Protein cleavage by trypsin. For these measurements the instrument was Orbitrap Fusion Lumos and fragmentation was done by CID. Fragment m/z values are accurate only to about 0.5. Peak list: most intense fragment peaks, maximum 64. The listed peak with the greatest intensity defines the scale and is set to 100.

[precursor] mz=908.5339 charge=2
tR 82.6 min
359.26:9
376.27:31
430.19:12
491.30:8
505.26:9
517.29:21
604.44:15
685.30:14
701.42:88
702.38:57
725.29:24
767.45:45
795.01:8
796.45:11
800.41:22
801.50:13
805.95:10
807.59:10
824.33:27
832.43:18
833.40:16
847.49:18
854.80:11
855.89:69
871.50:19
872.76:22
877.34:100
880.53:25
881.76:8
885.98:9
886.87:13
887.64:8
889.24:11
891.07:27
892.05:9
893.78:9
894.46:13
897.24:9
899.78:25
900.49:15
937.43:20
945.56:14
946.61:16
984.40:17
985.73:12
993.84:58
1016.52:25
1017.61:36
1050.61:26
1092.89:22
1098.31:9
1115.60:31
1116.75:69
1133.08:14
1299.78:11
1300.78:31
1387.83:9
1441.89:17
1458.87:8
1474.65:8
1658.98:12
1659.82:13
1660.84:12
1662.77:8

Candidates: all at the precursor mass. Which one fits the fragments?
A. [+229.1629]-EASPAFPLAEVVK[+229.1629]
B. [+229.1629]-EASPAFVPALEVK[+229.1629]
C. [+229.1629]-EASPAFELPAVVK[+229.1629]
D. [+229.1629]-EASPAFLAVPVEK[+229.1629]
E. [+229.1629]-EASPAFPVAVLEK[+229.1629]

The peptide is [+229.1629]-EASPAFLAVPVEK[+229.1629] (D). Matches (b and y ions) = 9 for A, 10 for B, 9 for C, 16 for D and 10 for E.

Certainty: near certain
Ion assignments: 359.26 = b1 or y1-17, 376.27 = y1, 430.19 = b2, 505.26 = y2, 517.29 = b3, 604.44 = y3, 685.30 = b5, 701.42 = y4, 800.41 = y5, 801.50 = y5 iso1, 832.43 = b6, 871.50 = y6, 899.78 = precursor-18^2, 945.56 = b7, 1016.52 = b8, 1115.60 = b9, 1299.78 = y10